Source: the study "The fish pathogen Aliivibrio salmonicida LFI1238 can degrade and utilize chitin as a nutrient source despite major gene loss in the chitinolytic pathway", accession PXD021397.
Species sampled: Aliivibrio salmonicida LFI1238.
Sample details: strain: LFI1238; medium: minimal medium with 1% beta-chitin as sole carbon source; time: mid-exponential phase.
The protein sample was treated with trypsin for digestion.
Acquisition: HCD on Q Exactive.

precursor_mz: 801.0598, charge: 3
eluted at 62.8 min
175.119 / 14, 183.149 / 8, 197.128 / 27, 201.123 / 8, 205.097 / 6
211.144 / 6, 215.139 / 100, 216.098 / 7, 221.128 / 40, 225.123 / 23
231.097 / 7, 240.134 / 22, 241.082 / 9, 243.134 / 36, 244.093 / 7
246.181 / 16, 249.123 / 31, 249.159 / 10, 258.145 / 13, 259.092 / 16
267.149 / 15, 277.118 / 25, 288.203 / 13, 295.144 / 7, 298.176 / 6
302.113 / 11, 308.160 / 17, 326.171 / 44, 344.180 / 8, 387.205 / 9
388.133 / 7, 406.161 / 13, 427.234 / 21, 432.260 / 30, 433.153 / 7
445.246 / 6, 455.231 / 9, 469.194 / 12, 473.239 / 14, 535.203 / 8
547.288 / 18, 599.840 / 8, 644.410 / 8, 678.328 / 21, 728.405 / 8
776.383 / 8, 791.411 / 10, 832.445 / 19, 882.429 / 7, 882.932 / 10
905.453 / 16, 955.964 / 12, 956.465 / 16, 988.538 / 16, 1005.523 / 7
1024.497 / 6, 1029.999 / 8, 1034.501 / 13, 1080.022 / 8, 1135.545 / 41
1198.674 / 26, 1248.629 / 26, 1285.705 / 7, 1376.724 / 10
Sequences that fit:
#1 ELTFFEEEKITENLMDWVK 0.99
Modifications: none
Formula: C110H165N23O35S
Monoisotopic mass: 2400.1559 Da
Precursor error: +0.7 ppm
Intensity explained: 72%
Backbone bonds with an ion: 14 of 18
Protein: Exported protein (VSAL_I0881, B6EHY7)
Position in protein: 29-47
Protein's organism: Aliivibrio salmonicida
Observed mass: 2400.158 Da
Explained peaks: 215.139 -> a2 | 326.171 -> b3-H2O | 1135.545 -> y9 | 221.128 -> internal-TF-CO | 243.134 -> b2 | 249.123 -> internal-TF | 432.260 -> y3 | 1248.629 -> y10 | 277.118 -> internal-FE | 225.123 -> b2-H2O | 240.134 -> internal-EK-H2O | 678.328 -> y5 | 547.288 -> y4 | 246.181 -> y2 | 905.453 -> y7 | 956.465 -> y15++ M+1 | 259.092 -> internal-EE | 267.149 -> internal-FF-CO | 473.239 -> b4-H2O | 258.145 -> internal-EK | 406.161 -> internal-FEE | 1034.501 -> y8 | 955.964 -> y15++ | 302.113 -> internal-DW | 791.411 -> y6 | 882.932 -> y14++ M+1 | 1376.724 -> y11 | 241.082 -> internal-EE-H2O | 387.205 -> y6-H2O++ | 344.180 -> b3 | 535.203 -> internal-FEEE | 1080.022 -> y17++ | 244.093 -> internal-EN | 433.153 -> internal-MDW | 216.098 -> internal-EN-CO | 882.429 -> y14++ | 231.097 -> internal-TE | 295.144 -> internal-FF | 388.133 -> internal-EEE